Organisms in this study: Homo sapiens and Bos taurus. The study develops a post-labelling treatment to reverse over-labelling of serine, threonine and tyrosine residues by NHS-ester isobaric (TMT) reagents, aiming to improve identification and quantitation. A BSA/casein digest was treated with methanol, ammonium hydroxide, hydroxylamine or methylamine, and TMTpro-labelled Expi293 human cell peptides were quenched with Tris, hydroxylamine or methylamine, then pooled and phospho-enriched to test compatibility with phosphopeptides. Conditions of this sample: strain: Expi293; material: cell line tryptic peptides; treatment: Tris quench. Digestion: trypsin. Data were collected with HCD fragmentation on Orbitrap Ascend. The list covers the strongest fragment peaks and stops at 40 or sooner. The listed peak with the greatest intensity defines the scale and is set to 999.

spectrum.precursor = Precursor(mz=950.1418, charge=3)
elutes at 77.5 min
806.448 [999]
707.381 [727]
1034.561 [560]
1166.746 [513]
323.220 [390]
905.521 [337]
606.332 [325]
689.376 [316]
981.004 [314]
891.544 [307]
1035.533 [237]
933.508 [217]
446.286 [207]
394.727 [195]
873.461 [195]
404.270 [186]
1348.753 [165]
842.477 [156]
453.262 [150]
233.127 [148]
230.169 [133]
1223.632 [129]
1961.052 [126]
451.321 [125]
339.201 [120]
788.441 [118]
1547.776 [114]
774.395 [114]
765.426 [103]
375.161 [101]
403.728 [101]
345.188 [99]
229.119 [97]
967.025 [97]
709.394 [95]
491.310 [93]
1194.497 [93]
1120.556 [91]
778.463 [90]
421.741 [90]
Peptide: [TMTpro]-VSDTVVEPYNATLSIHQLVENTD [good, 90%]
PTMs: a TMTpro tag on the N-terminus
Chemical formula: C118[13C]7H199N29[15N]2O44
Precursor error: -15.0 ppm
Matched intensity: 41%
Cleavages seen: 6 of 22
Precursor neutral mass: 2847.404 Da
Termini: one end was not made by the enzyme
Fragment annotation: 491.310 = b2, 606.332 = b3, 707.381 = b4, 806.448 = b5, 905.521 = b6, 1034.561 = b7, 689.376 = b4-H2O, 788.441 = b5-H2O, 375.161 = internal PYN